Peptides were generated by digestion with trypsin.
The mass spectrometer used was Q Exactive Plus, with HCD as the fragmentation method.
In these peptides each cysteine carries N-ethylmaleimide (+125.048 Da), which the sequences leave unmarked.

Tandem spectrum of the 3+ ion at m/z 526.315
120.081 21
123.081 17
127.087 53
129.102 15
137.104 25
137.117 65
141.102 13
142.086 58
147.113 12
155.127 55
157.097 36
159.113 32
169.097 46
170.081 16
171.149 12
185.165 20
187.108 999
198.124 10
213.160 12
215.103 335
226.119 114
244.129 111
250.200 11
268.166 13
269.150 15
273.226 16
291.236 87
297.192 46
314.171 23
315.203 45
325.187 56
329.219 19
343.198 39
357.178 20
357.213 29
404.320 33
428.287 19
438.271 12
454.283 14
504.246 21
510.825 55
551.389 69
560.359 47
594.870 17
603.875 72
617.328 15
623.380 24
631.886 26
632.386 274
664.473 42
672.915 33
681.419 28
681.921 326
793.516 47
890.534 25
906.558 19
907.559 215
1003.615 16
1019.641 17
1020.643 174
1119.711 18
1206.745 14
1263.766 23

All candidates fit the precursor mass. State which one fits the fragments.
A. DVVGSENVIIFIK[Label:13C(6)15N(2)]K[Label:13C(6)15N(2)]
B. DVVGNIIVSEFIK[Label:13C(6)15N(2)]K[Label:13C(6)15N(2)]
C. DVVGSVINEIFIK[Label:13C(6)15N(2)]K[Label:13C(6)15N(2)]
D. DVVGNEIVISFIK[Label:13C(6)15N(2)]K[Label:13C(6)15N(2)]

C. In terms of matched b and y ions, the counts are 14 for A, 11 for B, 19 for C and 11 for D.

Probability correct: 0.99
Peak labels: 187.108 is a2 | 215.103 is b2 | 681.921 is y12 2+ | 632.386 is y11 2+ | 907.559 is y7 | 1020.643 is y8 | 226.119 is internal VGS-H2O | 244.129 is internal VGS | 291.236 is y2 | 603.875 is y10 2+ | 551.389 is y4 | 137.117 is y1-H2O | 155.127 is y1 | 510.825 is y8 2+ | 793.516 is y6 | 560.359 is y9 2+ | 664.473 is y5 | 343.198 is internal VVGS | 157.097 is internal VG | 404.320 is y3 | 672.915 is y12-H2O 2+ | 357.213 is internal GSVI | 890.534 is y7-NH3 | 623.380 is y11-H2O 2+ | 314.171 is b3 | 1263.766 is y11 | 504.246 is internal NEIF | 120.081 is immonium F | 185.165 is internal VI-CO | 357.178 is internal INE | 1119.711 is y9 | 594.870 is y10-H2O 2+ | 1003.615 is y8-NH3 | 273.226 is y2-H2O | 129.102 is internal VG-CO | 1206.745 is y10 | 454.283 is y7 2+ | 213.160 is internal VI | 250.200 is internal IK[Label:13C(6)15N(2)]